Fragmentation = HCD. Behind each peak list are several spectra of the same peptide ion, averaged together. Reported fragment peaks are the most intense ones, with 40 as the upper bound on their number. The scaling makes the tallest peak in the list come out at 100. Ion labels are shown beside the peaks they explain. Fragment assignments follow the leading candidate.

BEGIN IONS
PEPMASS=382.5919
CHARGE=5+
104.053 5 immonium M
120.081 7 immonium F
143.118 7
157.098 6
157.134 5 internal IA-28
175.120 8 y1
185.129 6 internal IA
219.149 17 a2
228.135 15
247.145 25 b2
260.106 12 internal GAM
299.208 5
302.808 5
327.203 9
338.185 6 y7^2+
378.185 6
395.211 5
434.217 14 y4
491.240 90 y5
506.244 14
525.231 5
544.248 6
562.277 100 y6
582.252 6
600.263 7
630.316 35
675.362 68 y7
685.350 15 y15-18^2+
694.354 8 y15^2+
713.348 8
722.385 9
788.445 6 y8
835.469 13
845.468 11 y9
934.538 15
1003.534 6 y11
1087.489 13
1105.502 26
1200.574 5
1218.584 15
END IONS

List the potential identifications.
VFM(ox)QPASEGTGIIAGGAMR
Certainty: 90%
Other contenders: VFMQP(ox)ASEGTGIIAGGAMR (prob. 5%)

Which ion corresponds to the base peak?
The ion y6 accounts for m/z 562.277: the last 6 residues (AGGAMR), charge 1+.